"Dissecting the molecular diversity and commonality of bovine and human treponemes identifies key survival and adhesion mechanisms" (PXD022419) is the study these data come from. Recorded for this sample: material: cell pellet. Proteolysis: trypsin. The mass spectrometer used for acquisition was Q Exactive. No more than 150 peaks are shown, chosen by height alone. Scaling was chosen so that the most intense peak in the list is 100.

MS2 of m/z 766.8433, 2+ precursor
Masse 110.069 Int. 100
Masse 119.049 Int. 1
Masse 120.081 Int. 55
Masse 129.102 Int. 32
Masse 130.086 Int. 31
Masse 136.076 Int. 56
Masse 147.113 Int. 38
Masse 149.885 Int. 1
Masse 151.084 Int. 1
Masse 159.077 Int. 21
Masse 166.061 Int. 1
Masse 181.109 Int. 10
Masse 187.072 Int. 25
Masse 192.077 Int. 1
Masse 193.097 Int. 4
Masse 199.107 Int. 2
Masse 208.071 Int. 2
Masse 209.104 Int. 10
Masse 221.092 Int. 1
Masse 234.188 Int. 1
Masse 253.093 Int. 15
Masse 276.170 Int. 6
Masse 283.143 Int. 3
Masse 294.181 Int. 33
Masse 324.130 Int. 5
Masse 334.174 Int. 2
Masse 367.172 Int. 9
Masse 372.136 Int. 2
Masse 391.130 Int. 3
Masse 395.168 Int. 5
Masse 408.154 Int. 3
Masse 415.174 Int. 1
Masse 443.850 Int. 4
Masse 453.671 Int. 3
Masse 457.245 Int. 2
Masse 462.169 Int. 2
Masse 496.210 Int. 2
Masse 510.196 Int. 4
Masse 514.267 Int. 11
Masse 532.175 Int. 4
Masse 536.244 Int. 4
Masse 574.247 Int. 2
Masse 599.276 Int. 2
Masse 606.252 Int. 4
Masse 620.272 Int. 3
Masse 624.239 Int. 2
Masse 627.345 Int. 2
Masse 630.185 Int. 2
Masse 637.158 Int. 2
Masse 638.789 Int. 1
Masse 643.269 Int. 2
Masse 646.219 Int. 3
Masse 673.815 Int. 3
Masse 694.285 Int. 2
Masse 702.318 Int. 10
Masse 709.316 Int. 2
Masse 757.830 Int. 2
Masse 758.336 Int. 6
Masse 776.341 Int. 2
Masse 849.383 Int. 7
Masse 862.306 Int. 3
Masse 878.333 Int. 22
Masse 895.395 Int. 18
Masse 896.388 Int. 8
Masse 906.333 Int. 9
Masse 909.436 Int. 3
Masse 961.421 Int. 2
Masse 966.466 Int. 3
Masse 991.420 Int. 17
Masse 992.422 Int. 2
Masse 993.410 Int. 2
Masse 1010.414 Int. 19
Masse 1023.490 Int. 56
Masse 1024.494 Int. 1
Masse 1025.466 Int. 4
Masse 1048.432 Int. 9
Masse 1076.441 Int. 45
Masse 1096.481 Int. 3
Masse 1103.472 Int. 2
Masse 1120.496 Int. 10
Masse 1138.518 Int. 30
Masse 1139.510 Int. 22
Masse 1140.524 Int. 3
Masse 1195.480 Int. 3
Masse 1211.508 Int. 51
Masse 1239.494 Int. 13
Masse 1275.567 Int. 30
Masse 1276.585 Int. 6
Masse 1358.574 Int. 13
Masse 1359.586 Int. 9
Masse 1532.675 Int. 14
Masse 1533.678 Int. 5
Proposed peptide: unknown
Observed mass: 1531.672 Da